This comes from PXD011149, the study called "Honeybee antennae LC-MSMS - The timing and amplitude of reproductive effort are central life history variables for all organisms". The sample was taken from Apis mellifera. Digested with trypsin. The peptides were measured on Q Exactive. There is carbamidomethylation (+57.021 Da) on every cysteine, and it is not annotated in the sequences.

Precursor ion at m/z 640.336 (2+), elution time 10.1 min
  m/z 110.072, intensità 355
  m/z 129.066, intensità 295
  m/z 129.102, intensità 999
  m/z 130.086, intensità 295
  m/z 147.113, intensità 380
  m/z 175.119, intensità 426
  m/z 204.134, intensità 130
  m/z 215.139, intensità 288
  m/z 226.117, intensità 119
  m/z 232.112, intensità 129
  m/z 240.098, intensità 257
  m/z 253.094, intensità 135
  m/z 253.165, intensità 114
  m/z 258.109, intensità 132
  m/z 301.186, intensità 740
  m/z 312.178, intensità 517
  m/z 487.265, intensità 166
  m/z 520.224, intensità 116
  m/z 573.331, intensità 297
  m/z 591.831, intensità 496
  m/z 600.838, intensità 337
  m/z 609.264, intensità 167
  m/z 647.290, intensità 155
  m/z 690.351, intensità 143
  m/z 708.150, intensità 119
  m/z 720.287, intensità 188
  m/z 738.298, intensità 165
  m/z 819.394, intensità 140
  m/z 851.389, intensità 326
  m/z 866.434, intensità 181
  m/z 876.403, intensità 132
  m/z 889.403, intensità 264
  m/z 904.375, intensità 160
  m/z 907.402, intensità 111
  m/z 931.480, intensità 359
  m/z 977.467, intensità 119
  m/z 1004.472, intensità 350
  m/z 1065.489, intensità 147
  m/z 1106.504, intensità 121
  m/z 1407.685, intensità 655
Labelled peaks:
m/z 110.072: imm(H)
m/z 129.102: y1-H2O
m/z 130.086: y1-NH3
m/z 147.113: y1
m/z 204.134: y2
m/z 215.139: a2
m/z 301.186: y3
m/z 609.264: b5
m/z 720.287: b6-H2O
m/z 738.298: b6
m/z 851.389: b7
Putative peptide: ELDNHEIKPGK
Est. probability: 99%
Mods: none
Elemental formula: C55H90N16O19
Theoretical neutral mass: 1278.6568 Da
Matched intensity: 38%
Bonds covered: 6 of 10
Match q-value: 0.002
Organism: Apis mellifera
Order taken from the database: E1-H5